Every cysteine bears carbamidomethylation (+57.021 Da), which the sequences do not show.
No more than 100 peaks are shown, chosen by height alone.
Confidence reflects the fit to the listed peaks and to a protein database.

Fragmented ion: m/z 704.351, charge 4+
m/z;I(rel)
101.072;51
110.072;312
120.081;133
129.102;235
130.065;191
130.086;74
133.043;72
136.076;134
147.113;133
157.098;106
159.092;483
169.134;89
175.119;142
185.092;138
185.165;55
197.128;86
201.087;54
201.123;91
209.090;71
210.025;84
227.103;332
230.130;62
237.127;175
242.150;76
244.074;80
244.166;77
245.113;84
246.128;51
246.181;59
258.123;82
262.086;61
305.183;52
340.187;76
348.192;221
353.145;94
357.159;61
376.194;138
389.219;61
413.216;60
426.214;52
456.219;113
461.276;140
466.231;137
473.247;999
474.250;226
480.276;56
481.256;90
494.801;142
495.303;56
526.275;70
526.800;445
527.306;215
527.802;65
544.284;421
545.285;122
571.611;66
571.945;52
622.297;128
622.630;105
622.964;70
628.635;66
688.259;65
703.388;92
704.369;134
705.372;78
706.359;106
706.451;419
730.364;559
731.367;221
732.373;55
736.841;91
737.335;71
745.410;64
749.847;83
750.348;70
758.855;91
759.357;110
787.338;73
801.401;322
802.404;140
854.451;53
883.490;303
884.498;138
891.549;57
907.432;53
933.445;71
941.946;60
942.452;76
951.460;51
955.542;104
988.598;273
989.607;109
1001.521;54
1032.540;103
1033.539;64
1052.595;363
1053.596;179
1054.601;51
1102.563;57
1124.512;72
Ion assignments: imm(Q) at 101.072, imm(H) at 110.072, imm(C(cam)) at 133.043, a2 at 157.098, imm(W) at 159.092, internal-PV-CO at 169.134, y1 at 175.119, b2 at 185.092, internal-PV at 197.128, internal-LS at 201.123, internal-AW-CO at 230.130, y5 2+ at 237.127, internal-AW at 258.123, y4 at 376.194, internal-AWAP at 426.214, y5-NH3 at 456.219, y5 at 473.247, y5 M+1 at 474.250, y6-H2O at 526.275, y6 at 544.284, y6 M+1 at 545.285, b17 3+ at 571.611, b17 3+ M+1 at 571.945, y7 at 730.364, y7 M+1 at 731.367, y7 M+2 at 732.373, b15-H2O 2+ at 749.847, b15-H2O 2+ M+1 at 750.348, b15 2+ at 758.855, b15 2+ M+1 at 759.357, b8 at 787.338, y8 at 801.401, y8 M+1 at 802.404, b18 2+ at 907.432, b19-H2O 2+ at 941.946, b19-H2O 2+ M+1 at 942.452, y10 at 1001.521, y11 at 1102.563, b11 at 1124.512
Rank 1: PSSGCAQVLSHPGHTPVTSLAWAPSGGR (prob. 98%)
Mods: only the fixed ones
Elemental formula: C121H188N38O38S
Explained intensity: 46%
Source protein: Aladin (AAAS, Q9NRG9)
Location: 231-258
Protein's organism: Homo sapiens
Measured neutral mass: 2813.375 Da

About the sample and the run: Sample species: Homo sapiens. Sample details: material: ejaculated spermatozoa. Protease for the digest: trypsin. Ions fragmented via HCD.